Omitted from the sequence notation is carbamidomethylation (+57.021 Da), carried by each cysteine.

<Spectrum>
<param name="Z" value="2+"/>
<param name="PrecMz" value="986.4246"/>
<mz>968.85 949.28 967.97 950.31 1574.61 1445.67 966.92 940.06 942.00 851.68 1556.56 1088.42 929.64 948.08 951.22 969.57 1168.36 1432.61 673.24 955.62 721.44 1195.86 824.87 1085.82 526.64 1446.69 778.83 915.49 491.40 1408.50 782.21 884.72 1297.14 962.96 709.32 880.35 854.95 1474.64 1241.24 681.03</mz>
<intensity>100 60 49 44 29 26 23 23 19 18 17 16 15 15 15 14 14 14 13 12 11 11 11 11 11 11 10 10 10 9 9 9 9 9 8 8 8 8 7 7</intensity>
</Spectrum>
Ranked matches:
- AGAAQQYDDTTEDDSSLGK (good)
Monoisotopic mass: 1970.8341 Da; Mass error: +0.3 ppm; Explained intensity: 12%; Backbone bonds with an ion: 4 of 18; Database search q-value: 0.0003; Source protein: Translocation protein SEC62 (KP509_12G080600, A0A8T2TN66); Measured neutral mass: 1970.835 Da; Stretches of unproven order: A1-A4, Y7-E12, S15-K19
Peak annotations: 491.40 y5, 673.24 b7-NH3, 721.44 y7, 851.68 y15^2, 1445.67 y13, 1446.69 y13 M+1

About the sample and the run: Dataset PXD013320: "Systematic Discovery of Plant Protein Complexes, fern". The sample is from Ceratopteris richardii. The proteins were cleaved with trypsin. Instrument = Orbitrap Fusion. Fragment m/z values are accurate only to about 0.5.